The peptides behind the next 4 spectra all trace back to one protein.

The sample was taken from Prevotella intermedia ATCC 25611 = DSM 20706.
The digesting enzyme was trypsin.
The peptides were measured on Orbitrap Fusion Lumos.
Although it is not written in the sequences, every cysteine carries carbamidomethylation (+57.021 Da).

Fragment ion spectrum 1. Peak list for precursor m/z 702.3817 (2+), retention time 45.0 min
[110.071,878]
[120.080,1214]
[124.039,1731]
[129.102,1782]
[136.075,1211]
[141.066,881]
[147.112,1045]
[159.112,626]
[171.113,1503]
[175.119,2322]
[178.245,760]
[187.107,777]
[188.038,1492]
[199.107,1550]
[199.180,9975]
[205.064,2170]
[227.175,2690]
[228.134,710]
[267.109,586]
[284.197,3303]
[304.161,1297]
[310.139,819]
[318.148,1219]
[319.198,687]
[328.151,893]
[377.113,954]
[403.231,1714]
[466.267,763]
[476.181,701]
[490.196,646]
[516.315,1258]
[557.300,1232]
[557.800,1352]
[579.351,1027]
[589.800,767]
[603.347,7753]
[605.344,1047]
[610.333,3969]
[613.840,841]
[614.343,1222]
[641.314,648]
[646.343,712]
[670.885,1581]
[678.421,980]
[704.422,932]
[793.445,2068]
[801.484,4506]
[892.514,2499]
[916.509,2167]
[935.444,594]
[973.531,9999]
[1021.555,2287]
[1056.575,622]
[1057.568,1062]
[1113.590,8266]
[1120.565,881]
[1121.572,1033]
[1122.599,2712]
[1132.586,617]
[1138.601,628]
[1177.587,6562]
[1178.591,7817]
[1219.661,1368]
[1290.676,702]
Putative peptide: ILGM(+15.99)GDVVSLVER, probability 99%
Fragment annotation: 171.113 -> LG internal, 175.119 -> y1, 199.180 -> a2, 205.064 -> GM(+15.99) internal, 227.175 -> b2, 284.197 -> b3, 304.161 -> y2, 318.148 -> LGM(+15.99) internal, 377.113 -> GM(+15.99)GD internal, 403.231 -> y3, 516.315 -> y4, 603.347 -> y5, 801.484 -> y7, 916.509 -> y8, 973.531 -> y9, 1056.575 -> y10-CH4SO, 1113.590 -> y11-CH4SO, 1120.565 -> y10, 1121.572 -> y10 iso1, 1177.587 -> y11, 1178.591 -> y11 iso1, 1290.676 -> y12
Likely interfering peptide: VSPTEVDVIFTAK, charge 2, m/z 703.38; its peaks: 147.112 -> y1, 187.107 -> b2, 319.198 -> y3, 466.267 -> y4, 579.351 -> y5, 678.421 -> y6, 793.445 -> y7, 892.514 -> y8, 1021.555 -> y9, 1122.599 -> y10, 1219.661 -> y11

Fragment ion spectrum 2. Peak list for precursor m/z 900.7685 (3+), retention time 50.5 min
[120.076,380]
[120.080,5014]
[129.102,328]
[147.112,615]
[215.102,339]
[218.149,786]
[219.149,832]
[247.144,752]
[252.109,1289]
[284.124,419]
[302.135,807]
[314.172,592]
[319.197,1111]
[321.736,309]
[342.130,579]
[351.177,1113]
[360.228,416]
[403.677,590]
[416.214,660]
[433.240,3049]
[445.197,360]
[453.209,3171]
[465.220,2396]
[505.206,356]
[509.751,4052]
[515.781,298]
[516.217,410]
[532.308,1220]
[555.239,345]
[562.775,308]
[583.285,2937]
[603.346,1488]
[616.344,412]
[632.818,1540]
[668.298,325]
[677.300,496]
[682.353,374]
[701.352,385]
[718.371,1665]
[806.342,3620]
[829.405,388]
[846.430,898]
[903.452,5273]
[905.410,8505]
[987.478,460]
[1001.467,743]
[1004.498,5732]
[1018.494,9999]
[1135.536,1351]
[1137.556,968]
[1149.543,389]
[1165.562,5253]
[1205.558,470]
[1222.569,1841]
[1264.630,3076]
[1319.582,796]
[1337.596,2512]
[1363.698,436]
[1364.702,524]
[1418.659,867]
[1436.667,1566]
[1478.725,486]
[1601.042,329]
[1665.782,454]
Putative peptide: NHVNPDEVLFVVDSMTGQDAVNTAK, probability 99%
Fragment annotation: 120.080 -> F immonium, 129.102 -> y1-H2O, 147.112 -> y1, 215.102 -> VD internal, 218.149 -> y2, 219.149 -> FV-CO internal, 247.144 -> FV internal, 252.109 -> b2, 284.124 -> VDS-H2O internal, 302.135 -> VDS internal, 314.172 -> VVD internal, 319.197 -> y3, 342.130 -> PDE internal, 351.177 -> b3, 360.228 -> VLF internal, 403.677 -> b7++, 416.214 -> y4-NH3, 433.240 -> y4, 453.209 -> b8++, 465.220 -> b4, 509.751 -> b9++, 532.308 -> y5, 583.285 -> b10++, 603.346 -> y6, 632.818 -> b11++, 677.300 -> b6, 682.353 -> b12++, 701.352 -> y7-NH3, 718.371 -> y7, 806.342 -> b7, 829.405 -> y8-NH3, 846.430 -> y8, 903.452 -> y9, 905.410 -> b8, 987.478 -> y10-NH3, 1001.467 -> b9-NH3, 1004.498 -> y10, 1018.494 -> b9, 1135.536 -> y11, 1165.562 -> b10, 1222.569 -> y12, 1264.630 -> b11, 1319.582 -> y13-H2O, 1337.596 -> y13, 1363.698 -> b12, 1364.702 -> b12 iso1, 1418.659 -> y14-H2O, 1436.667 -> y14, 1478.725 -> b13, 1665.782 -> y16-NH3

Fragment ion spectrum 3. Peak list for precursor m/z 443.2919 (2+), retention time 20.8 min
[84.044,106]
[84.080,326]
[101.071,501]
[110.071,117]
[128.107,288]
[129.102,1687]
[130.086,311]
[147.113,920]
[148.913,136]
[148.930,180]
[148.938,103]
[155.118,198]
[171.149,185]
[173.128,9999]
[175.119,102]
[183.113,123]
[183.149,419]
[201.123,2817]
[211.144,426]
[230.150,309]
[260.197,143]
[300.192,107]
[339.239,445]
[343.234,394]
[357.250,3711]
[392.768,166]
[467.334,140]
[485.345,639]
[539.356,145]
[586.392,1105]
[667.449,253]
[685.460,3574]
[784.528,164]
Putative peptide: TVVTKPIK, probability 99%
Fragment annotation: 84.080 -> K-NH3 immonium, 129.102 -> y1-H2O, 130.086 -> y1-NH3, 147.113 -> y1, 173.128 -> a2, 183.113 -> b2-H2O, 183.149 -> PI-CO internal, 201.123 -> b2, 211.144 -> PI internal, 230.150 -> TK internal, 260.197 -> y2, 300.192 -> b3, 339.239 -> y3-H2O, 343.234 -> y6++, 357.250 -> y3, 392.768 -> y7++, 467.334 -> y4-H2O, 485.345 -> y4, 586.392 -> y5, 667.449 -> y6-H2O, 685.460 -> y6, 784.528 -> y7

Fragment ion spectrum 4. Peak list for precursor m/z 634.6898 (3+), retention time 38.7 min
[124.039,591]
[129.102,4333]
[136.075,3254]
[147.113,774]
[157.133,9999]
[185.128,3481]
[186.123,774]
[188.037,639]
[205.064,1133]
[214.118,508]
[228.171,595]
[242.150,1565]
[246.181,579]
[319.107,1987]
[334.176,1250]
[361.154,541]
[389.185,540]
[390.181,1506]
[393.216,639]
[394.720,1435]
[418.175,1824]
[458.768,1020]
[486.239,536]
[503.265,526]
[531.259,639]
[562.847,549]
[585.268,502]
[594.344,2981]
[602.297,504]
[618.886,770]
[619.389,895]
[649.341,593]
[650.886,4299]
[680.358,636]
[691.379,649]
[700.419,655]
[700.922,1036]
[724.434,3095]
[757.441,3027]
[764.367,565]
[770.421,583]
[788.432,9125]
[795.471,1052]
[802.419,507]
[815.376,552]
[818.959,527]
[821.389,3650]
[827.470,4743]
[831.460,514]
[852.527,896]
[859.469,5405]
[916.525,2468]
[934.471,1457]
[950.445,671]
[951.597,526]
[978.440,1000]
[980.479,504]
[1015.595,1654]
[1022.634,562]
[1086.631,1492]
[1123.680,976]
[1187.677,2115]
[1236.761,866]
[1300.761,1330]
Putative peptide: ALGM(+15.99)NVLTAVKPGQLM(+15.99)VK, probability 99%
Fragment annotation: 129.102 -> y1-H2O, 147.113 -> y1, 157.133 -> a2, 185.128 -> b2, 186.123 -> NV-CO internal, 205.064 -> GM(+15.99) internal, 214.118 -> NV internal, 228.171 -> y2-H2O, 242.150 -> b3, 246.181 -> y2, 319.107 -> GM(+15.99)N internal, 361.154 -> M(+15.99)NV internal, 389.185 -> b4, 393.216 -> y3, 394.720 -> y7++, 418.175 -> GM(+15.99)NV internal, 458.768 -> y8++, 585.268 -> b6-NH3, 594.344 -> y11++, 602.297 -> b6, 618.886 -> y12-CH4SO++, 619.389 -> y12-CH4SO++ iso1, 650.886 -> y12++, 691.379 -> y6, 700.419 -> y13++, 700.922 -> y13++ iso1, 724.434 -> y7-CH4SO, 757.441 -> y14++, 788.432 -> y7, 827.470 -> y16-CH4SO++, 852.527 -> y8-CH4SO, 859.469 -> y16++, 916.525 -> y8, 951.597 -> y9-CH4SO, 1015.595 -> y9, 1022.634 -> y10-CH4SO, 1086.631 -> y10, 1123.680 -> y11-CH4SO, 1187.677 -> y11, 1236.761 -> y12-CH4SO, 1300.761 -> y12
Likely interfering peptide: LGYLGDFQQAR, charge 2, m/z 634.32; its peaks: 334.176 -> b3, 649.341 -> y5, 764.367 -> y6, 821.389 -> y7, 934.471 -> y8

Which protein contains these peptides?
Signal recognition particle protein (ffh, A0A2M8TPJ8).

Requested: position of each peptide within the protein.
ALGMNVLTAVKPGQLMVK (59-76), NHVNPDEVLFVVDSMTGQDAVNTAK (209-233), TVVTKPIK (263-270), ILGMGDVVSLVER (293-305).

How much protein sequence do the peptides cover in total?
Of the 450 residues in the protein, the peptides cover 64, or 14%.